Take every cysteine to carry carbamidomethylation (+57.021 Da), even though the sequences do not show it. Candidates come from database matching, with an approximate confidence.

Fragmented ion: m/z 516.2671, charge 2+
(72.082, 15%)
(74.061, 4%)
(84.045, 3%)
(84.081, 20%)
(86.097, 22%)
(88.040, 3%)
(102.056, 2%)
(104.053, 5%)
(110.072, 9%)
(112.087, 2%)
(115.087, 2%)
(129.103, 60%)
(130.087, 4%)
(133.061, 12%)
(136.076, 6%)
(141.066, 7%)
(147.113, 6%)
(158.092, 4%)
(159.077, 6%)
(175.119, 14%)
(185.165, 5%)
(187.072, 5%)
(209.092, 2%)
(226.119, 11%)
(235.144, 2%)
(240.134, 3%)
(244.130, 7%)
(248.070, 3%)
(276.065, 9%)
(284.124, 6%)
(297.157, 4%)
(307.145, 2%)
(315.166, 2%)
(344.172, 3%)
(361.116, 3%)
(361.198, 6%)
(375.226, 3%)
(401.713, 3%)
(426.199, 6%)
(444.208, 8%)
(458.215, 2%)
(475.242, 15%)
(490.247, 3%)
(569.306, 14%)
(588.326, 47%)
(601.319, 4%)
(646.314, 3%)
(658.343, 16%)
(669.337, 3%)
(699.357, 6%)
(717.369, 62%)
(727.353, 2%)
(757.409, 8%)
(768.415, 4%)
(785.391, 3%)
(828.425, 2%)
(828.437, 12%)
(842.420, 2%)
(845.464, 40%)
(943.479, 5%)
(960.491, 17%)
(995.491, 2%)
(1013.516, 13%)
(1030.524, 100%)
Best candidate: ADKELNWR
ID confidence: 0.99
PTMs: none; Precursor mass error: +0.1 ppm; Explained intensity: 47%; Precursor neutral mass: 1030.520 Da
Annotated peaks: [(175.119, "y1"), (361.198, "y2"), (475.242, "y3"), (588.326, "y4"), (717.369, "y5"), (845.464, "y6"), (960.491, "y7"), (187.072, "b2"), (315.166, "b3"), (444.208, "b4"), (158.092, "y1-NH3"), (344.172, "y2-NH3"), (458.215, "y3-NH3"), (699.357, "y5-H2O"), (828.437, "y6-NH3"), (297.157, "b3-H2O"), (426.199, "b4-H2O"), (159.077, "a2"), (244.130, "internal DK"), (84.045, "imm. E-H2O"), (84.081, "imm. K-NH3"), (86.097, "imm. L/I"), (88.040, "imm. D"), (102.056, "imm. E"), (112.087, "imm. R-NH3")]

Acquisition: The sample was taken from Enterobacter cloacae. The sample: strain: ATCC 23355; material: cell lysate; extract: streptavidin enrichment of click-labelled proteins. The proteins underwent trypsin digestion. Acquired on Q Exactive Plus. Charge deconvolution was applied to those fragments whose charge was readable.